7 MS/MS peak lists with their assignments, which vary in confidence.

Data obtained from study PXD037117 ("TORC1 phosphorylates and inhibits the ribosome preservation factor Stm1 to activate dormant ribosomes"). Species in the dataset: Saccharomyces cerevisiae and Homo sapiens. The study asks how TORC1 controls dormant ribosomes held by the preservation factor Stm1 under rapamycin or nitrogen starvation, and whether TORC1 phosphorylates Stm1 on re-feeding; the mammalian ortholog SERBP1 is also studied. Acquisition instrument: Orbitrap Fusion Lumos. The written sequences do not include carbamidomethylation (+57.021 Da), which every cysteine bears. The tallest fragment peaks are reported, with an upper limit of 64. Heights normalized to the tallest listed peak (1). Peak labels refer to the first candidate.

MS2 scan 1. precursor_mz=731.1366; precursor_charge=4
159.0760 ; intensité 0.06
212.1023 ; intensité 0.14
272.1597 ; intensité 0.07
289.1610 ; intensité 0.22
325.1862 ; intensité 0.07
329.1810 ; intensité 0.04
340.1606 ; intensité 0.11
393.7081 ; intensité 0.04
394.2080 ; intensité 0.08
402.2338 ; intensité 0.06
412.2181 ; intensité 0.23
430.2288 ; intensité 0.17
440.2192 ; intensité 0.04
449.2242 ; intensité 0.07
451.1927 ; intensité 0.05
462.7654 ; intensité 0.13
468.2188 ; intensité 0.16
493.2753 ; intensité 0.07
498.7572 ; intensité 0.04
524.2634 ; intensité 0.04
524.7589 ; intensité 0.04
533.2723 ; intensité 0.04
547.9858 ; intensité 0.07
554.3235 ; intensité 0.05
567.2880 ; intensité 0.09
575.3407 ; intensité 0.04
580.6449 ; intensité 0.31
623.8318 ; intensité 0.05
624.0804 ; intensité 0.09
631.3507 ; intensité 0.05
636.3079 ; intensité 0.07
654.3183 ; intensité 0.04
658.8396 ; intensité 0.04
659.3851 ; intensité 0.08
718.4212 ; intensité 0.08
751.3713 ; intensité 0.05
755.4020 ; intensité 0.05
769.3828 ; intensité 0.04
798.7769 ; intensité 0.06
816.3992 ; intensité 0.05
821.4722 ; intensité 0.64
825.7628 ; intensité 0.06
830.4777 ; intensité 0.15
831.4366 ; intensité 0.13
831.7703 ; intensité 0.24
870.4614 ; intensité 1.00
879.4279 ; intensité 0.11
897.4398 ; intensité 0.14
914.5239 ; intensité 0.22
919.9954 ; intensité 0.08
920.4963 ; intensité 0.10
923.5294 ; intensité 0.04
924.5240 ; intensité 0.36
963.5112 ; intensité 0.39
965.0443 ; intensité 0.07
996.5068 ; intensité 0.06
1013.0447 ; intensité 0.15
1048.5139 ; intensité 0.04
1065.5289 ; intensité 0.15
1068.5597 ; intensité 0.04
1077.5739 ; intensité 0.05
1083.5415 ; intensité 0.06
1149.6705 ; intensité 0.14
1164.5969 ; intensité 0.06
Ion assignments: 289.1610: y2, 631.3507: y5, 924.5240: y8, 462.7654: y8^2+, 1149.6705: y10, 575.3407: y10^2+, 658.8396: y11^2+, 870.4614: y15^2+, 580.6449: y15^3+, 919.9954: y16^2+, 963.5112: y17^2+, 1013.0447: y18^2+, 831.4366: y22^3+, 159.0760: b2, 272.1597: b3, 329.1810: b4, 430.2288: b5, 769.3828: b8, 897.4398: b9, 996.5068: b10, 1083.5415: b11, 659.3851: y12-H3PO4^2+, 821.4722: y15-H3PO4^2+, 914.5239: y17-H3PO4^2+, 1068.5597: y19-NH3^2+, 412.2181: b5-H2O, 751.3713: b8-H2O, 879.4279: b9-H2O, 1065.5289: b11-H2O, 1164.5969: b12-H2O, 402.2338: a5, 212.1023: int. PN, 325.1862: int. PNI, 340.1606: int. PNQ, 468.2188: int. PNQQ, 567.2880: int. PNQQV, 654.3183: int. PNQQVS, 831.7703: y22^3+ M+1, 920.4963: y16^2+ M+1
Peptide call: TGLGTPNQQVSVPNIVS(+79.97)PKPPVVKDNR, 99%

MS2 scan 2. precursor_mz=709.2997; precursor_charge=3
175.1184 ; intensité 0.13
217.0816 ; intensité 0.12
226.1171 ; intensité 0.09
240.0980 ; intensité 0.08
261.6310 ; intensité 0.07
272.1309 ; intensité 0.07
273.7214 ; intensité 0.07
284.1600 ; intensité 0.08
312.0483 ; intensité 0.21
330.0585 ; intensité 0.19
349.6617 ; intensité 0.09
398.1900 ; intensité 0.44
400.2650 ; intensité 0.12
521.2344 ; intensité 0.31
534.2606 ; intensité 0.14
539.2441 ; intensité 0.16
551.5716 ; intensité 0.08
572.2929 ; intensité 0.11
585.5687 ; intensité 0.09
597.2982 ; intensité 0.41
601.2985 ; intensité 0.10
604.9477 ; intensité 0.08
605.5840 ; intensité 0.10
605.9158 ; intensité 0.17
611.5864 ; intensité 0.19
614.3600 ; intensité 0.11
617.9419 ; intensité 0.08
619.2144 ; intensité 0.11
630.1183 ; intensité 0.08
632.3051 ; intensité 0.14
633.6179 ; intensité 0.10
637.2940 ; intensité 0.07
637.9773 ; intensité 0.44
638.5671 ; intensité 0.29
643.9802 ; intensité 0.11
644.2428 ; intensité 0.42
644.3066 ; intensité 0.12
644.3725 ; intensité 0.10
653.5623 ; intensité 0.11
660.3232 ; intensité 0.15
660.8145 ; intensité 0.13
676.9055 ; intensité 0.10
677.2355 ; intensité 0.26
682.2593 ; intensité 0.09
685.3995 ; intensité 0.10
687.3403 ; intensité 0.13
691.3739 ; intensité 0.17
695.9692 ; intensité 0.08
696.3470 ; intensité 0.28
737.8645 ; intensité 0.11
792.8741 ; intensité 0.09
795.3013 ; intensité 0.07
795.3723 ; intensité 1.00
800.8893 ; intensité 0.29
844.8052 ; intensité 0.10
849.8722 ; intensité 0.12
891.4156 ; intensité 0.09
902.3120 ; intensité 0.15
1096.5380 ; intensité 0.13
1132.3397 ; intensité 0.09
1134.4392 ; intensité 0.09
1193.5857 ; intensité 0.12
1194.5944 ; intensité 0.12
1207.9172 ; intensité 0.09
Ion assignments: 175.1184: y1, 349.6617: y5^2+, 795.3723: y6, 398.1900: y6^2+, 1096.5380: y9, 1193.5857: y10, 597.2982: y10^2+, 696.3470: y12^2+, 217.0816: b2, 272.1309: y4-H2O^2+, 687.3403: y12-H2O^2+, 737.8645: y13-H3PO4^2+, 849.8722: y15-H3PO4^2+, 1194.5944: y10 M+1
Peptide call: ESIS(+79.97)GT(+79.97)PTPTSIPHEEQR, 75% / ESIS(+79.97)GTPT(+79.97)PTSIPHEEQR, 20%
The site of the modification is ambiguous.

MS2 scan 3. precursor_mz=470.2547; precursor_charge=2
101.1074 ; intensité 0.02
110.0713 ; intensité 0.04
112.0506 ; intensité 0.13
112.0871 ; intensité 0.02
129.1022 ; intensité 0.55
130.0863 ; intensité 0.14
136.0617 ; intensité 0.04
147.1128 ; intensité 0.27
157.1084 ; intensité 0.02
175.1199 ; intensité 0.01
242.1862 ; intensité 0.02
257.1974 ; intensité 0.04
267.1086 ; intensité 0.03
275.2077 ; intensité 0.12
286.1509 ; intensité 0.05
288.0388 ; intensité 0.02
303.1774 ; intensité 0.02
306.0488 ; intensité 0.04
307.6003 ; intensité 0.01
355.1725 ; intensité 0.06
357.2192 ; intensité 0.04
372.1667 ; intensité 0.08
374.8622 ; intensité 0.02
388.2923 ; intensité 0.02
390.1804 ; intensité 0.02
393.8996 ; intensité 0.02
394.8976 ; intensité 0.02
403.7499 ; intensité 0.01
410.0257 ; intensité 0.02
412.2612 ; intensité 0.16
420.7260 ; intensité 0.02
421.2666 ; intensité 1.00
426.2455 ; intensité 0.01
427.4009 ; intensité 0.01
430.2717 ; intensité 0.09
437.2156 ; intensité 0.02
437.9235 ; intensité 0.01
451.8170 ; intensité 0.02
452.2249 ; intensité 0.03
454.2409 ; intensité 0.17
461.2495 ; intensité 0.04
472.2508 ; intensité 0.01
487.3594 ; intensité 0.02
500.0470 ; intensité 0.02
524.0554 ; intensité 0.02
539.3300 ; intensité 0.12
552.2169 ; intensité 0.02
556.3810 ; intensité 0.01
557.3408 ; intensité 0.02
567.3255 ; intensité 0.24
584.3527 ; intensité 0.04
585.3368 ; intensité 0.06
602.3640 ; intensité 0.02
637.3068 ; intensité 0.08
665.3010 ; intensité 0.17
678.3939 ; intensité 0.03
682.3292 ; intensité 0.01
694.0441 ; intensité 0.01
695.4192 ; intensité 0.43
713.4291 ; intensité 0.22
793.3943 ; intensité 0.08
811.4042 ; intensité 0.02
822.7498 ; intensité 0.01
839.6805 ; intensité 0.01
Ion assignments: no ion series assigned
Peptide call: unidentified

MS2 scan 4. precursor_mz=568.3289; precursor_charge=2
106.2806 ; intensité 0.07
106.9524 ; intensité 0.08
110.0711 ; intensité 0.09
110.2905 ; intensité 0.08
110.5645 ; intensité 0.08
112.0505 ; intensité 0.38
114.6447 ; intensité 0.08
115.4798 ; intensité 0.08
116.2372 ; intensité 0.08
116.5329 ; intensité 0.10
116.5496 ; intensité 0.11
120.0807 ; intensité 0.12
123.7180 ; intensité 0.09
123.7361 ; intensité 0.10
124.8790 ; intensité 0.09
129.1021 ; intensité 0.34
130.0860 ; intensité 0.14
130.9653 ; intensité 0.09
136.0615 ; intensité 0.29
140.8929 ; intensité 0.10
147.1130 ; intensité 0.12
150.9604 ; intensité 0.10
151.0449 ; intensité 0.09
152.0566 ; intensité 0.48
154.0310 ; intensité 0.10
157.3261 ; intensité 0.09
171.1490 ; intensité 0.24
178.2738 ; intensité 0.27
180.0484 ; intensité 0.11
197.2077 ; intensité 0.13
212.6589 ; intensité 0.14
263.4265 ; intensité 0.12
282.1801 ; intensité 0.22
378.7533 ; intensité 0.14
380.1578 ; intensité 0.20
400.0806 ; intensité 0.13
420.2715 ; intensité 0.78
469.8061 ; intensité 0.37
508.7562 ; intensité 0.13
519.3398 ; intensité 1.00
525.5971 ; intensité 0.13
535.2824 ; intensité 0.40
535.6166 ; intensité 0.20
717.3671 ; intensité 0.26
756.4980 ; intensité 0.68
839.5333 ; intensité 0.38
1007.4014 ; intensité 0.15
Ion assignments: no ion series assigned
Peptide call: not identified

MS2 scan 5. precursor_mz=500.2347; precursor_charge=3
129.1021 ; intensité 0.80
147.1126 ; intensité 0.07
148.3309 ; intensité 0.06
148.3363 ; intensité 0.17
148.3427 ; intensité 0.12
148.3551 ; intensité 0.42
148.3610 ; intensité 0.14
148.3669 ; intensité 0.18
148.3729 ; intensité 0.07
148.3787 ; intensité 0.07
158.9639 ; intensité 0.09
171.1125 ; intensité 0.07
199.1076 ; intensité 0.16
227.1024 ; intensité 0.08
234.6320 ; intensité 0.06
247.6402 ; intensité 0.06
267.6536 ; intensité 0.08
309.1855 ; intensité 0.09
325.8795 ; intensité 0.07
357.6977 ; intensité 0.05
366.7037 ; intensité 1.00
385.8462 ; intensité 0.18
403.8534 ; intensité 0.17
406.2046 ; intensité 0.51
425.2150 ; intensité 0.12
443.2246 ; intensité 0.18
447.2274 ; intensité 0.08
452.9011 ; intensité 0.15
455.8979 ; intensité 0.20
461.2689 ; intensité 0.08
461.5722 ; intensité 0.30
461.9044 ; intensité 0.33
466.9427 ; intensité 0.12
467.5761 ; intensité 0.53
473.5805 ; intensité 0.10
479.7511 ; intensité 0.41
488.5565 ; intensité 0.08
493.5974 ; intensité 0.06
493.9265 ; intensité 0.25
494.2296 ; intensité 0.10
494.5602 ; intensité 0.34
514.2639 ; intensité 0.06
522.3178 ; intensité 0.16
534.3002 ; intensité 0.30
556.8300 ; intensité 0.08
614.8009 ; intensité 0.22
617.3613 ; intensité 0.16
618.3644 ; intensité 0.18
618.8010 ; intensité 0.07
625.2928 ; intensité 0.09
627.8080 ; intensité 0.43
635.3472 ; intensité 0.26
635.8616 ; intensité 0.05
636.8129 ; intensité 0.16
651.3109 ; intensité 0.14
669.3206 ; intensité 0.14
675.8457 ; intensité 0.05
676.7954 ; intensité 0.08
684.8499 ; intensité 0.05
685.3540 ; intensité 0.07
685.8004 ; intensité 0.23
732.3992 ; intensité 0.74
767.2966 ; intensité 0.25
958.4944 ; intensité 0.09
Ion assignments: 406.2046: y4, 534.3002: y5, 267.6536: y5^2+, 635.3472: y6, 732.3992: y7, 366.7037: y7^2+, 958.4944: y9, 479.7511: y9^2+, 685.8004: y13^2+, 767.2966: b7, 357.6977: y7-H2O^2+, 514.2639: y10-H3PO4^2+, 636.8129: y13-H3PO4^2+, 676.7954: y13-H2O^2+, 443.2246: b5-H3PO4, 669.3206: b7-H3PO4, 467.5761: prec-H3PO4^3+, 494.2296: prec-H2O^3+, 494.5602: prec-NH3^3+, 171.1125: int. PT-CO, 199.1076: int. PT, 227.1024: int. PE
Peptide call: KGSTS(+79.97)PEPTKGSSR, 90%

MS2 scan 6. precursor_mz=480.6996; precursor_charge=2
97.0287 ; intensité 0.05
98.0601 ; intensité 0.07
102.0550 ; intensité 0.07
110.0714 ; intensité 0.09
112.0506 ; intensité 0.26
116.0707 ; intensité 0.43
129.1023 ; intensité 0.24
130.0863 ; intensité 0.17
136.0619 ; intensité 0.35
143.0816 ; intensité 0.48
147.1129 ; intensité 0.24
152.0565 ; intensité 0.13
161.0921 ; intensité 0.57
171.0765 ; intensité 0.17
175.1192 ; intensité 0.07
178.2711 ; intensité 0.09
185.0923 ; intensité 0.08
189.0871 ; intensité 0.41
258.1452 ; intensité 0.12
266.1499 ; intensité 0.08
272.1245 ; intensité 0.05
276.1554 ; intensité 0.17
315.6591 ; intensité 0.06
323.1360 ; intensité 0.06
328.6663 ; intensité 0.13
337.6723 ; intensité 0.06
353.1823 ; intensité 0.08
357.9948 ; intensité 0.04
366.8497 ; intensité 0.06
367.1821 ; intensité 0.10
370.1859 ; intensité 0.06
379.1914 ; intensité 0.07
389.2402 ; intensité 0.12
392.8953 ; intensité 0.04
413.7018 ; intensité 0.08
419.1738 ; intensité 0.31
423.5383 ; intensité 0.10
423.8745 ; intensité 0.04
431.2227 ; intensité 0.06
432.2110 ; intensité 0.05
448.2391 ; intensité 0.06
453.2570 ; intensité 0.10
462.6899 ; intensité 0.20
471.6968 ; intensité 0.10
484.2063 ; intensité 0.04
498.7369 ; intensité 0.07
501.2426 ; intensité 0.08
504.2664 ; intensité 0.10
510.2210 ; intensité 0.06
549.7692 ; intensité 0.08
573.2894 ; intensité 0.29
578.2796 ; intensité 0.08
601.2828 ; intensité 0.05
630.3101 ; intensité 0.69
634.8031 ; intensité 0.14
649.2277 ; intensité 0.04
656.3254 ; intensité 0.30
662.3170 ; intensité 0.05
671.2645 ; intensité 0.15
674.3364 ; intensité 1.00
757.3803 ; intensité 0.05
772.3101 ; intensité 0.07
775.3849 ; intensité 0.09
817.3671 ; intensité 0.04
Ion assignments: 147.1129: y1, 276.1554: y2, 389.2402: y3, 504.2664: y4, 671.2645: y5, 772.3101: y6, 189.0871: b2, 129.1023: y1-H2O, 130.0863: y1-NH3, 258.1452: y2-H2O, 573.2894: y5-H3PO4, 674.3364: y6-H3PO4, 337.6723: y6-H3PO4^2+, 775.3849: y7-H3PO4, 171.0765: b2-H2O, 272.1245: b3-H2O, 161.0921: a2, 471.6968: prec-H2O^2+, 102.0550: immonium E
Peptide call: STTS(+79.97)DIEK, 99%

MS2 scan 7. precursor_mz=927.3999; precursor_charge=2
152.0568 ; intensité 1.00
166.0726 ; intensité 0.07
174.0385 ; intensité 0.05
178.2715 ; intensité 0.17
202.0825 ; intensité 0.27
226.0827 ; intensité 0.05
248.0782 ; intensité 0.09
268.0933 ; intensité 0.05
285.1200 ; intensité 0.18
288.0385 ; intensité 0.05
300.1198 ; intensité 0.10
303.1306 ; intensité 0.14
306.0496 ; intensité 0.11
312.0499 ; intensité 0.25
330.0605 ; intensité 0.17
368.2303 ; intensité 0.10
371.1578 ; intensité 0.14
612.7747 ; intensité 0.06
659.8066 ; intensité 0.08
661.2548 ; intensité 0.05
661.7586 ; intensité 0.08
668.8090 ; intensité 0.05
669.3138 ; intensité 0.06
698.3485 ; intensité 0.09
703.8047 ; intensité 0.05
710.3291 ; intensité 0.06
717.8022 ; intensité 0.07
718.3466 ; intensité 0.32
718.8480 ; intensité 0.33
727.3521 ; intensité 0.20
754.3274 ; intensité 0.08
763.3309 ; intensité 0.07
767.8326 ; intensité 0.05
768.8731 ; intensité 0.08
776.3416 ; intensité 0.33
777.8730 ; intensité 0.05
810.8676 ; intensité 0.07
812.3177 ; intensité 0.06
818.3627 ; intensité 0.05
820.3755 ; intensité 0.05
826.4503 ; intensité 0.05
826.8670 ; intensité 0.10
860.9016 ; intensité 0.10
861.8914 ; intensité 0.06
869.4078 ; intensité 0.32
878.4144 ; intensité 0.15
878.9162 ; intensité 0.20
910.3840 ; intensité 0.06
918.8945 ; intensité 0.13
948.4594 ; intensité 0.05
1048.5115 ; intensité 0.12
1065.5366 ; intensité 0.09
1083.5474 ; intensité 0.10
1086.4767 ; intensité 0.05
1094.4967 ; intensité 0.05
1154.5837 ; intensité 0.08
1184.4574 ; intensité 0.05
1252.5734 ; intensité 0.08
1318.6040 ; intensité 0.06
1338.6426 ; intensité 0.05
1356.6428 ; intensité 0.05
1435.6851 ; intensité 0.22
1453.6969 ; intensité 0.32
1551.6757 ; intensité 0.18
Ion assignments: 368.2303: y3, 698.3485: y6, 826.4503: y7, 1094.4967: y9, 1252.5734: y11, 1551.6757: y14, 776.3416: y14^2+, 826.8670: y15^2+, 202.0825: b2, 303.1306: b3, 812.3177: b15^2+, 1083.5474: y10-H3PO4, 1154.5837: y11-H3PO4, 1356.6428: y13-H3PO4, 1453.6969: y14-H3PO4, 727.3521: y14-H3PO4^2+, 767.8326: y14-NH3^2+, 777.8730: y15-H3PO4^2+, 818.3627: y15-NH3^2+, 285.1200: b3-H2O, 763.3309: b15-H3PO4^2+, 878.4144: prec-H3PO4^2+, 918.8945: prec-NH3^2+, 300.1198: int. PSD, 371.1578: int. PSDA, 878.9162: prec-H3PO4^2+ M+1
Peptide call: NSTPSDASS(+79.97)TKNTDHIV, 60% / NSTPSDASST(+79.97)KNTDHIV, 25% / NSTPSDAS(+79.97)STKNTDHIV, 10%
The site of the modification is ambiguous.